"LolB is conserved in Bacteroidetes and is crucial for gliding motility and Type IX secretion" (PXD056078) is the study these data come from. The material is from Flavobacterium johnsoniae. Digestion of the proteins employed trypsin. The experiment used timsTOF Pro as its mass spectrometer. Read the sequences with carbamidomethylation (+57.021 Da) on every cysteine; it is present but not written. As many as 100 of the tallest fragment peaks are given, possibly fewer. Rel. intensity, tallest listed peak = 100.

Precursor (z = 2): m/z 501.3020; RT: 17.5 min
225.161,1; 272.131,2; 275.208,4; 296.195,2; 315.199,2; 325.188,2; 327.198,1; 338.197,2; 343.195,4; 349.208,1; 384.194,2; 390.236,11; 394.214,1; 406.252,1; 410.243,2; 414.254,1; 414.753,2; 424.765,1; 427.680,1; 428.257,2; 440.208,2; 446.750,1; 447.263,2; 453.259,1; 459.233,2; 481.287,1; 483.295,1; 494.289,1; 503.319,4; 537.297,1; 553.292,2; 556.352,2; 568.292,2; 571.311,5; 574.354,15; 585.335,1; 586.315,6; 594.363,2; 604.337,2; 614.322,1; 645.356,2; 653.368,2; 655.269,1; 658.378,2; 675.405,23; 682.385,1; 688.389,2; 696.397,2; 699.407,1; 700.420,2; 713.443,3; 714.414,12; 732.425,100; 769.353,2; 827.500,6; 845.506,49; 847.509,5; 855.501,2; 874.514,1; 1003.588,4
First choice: GVIGTAIDKK (firm, 99%)
PTMs: none
Calculated mass: 1000.5917 Da
Precursor mass error: -2.2 ppm
Share of listed intensity explained: 76%
Taxon: Flavobacterium johnsoniae
Measured neutral mass: 1000.589 Da
Interpreted peaks: y(2) (275.208); y(3) (390.236); y(4) (503.319); y(5) (574.354); y(6) (675.405); y(7) (732.425); y(8) (845.506); b(4) (327.198); b(5) (428.257); b(9) (855.501); y(5)-H2O (556.352); y(6)-NH3 (658.378); y(7)-H2O (714.414); y(8)-H2O (827.500); y(8)-H2O^2+ (414.254); y(8)-NH3^2+ (414.753); b(5)-H2O (410.243); b(7)-H2O (594.363); internal-IGTA (343.195)